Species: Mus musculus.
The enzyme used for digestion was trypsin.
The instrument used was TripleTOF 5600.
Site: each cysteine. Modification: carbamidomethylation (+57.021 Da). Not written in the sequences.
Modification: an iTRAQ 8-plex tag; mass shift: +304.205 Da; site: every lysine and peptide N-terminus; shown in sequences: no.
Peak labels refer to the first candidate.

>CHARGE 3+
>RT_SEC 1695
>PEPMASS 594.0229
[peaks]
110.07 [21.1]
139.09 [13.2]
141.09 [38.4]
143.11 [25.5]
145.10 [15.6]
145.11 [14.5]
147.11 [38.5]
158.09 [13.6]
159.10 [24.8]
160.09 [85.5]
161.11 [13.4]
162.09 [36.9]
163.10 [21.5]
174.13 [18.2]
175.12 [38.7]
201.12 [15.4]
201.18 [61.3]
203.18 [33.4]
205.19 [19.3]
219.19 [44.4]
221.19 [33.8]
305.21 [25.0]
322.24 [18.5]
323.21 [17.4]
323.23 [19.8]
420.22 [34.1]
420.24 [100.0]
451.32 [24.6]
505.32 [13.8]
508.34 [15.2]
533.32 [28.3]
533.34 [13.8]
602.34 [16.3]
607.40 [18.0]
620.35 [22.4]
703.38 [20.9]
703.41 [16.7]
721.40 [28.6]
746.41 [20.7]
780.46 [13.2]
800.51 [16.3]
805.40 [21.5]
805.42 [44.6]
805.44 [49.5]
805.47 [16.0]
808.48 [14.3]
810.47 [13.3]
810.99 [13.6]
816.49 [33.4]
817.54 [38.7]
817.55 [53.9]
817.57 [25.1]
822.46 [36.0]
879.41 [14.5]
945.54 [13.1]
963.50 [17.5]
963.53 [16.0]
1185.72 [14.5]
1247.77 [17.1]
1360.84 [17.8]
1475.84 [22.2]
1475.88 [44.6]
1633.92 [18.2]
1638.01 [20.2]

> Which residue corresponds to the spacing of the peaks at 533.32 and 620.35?
gap=87.03; residue=serine (S); residue mass=87.03

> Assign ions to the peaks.
y1 +R: 175.12
y4 +PLK: 817.55
y8: 1247.77
y9 +I: 1360.84
b1 +D: 420.24
b2 +I: 533.32
b3 +S: 620.35
b4 +T: 721.40
b6 +LE: 963.53
y1-NH3: 158.09
b3-H2O: 602.34
b4-H2O: 703.38
a2: 505.32
whole tag: 305.21

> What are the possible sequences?
1. DISTLEPLKR, probability 90%

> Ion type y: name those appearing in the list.
y1, y4, y8 and y9.

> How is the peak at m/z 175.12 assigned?
For m/z 175.12, the assignment is y1: the last residue (R), charge 1+.

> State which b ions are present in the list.
b1, b2, b3, b4 and b6.